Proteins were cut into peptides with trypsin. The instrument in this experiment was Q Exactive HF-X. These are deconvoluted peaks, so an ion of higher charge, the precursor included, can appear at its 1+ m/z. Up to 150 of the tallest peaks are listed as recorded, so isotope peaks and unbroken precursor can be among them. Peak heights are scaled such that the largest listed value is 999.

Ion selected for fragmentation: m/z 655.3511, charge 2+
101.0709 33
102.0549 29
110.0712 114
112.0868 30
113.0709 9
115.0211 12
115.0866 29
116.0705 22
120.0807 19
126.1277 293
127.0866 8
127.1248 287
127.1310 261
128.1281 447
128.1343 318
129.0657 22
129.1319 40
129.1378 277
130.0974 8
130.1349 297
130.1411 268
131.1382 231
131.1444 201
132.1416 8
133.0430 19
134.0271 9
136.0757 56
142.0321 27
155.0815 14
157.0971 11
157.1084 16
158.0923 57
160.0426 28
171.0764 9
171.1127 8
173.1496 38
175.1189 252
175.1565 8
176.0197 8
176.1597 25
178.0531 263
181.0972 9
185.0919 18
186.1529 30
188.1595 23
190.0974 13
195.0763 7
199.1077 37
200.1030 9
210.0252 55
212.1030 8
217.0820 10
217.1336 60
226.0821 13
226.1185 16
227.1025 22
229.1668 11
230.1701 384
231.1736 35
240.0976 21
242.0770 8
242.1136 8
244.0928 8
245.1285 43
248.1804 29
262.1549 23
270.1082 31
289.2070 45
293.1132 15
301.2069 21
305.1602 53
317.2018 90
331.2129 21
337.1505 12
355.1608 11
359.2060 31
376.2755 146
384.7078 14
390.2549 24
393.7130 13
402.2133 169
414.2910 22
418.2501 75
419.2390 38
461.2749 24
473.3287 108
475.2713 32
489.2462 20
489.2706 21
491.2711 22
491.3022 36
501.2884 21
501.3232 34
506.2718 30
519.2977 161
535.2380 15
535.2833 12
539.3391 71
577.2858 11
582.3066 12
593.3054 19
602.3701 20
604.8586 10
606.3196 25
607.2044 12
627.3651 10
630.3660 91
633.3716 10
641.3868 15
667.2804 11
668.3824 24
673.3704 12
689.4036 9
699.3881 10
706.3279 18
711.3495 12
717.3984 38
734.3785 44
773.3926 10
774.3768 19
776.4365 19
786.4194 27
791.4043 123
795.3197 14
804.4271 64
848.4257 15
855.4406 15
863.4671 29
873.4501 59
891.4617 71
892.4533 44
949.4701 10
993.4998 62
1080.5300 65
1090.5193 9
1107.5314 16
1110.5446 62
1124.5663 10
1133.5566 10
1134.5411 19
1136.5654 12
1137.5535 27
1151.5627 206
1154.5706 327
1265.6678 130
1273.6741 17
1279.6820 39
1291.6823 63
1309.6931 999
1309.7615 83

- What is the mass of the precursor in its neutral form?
  The expression (m/z − 1.00728) × 2 evaluates to 1308.688 Da.

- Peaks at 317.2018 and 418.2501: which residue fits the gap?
  The spacing comes out at 101.0483. That corresponds to threonine (T), residue mass 101.0477.

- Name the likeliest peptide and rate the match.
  {"[TMT6plex]-STTPTSSPFR": "99%"}

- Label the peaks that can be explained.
  y1 +R 175.1189
y3 +PF 419.2390
y4 +S 506.2718
y5 +S 593.3054
y7 +PT 791.4043
y8 +T 892.4533
y9 +T 993.4998
b1 +[TMT6plex]-S 317.2018
b2 +T 418.2501
b3 +T 519.2977
b5 +PT 717.3984
b6 +S 804.4271
b7 +S 891.4617
y1-H2O 157.1084
y1-NH3 158.0923
y2-NH3 305.1602
y3-NH3 402.2133
y4-NH3 489.2462
y7-H2O 773.3926
y7-NH3 774.3768
b3-H2O 501.2884
b5-H2O 699.3881
b6-H2O 786.4194
b7-H2O 873.4501
a1 289.2070
a2 390.2549
a3 491.3022
a5 689.4036
a6 776.4365
a7 863.4671
precursor 1309.6931
imm. R-NH3 112.0868
imm. F 120.0807
cleaved tag 230.1701
tag reporter 126.1277
tag reporter 127.1248
tag reporter 127.1310
tag reporter 128.1281
tag reporter 128.1343
tag reporter 129.1319
tag reporter 129.1378
tag reporter 130.1349
tag reporter 130.1411
tag reporter 131.1382
tag reporter 131.1444
tag reporter iso1 132.1416
cleaved tag iso1 231.1736

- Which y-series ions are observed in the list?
  y1, y3, y4, y5, y7, y8 and y9.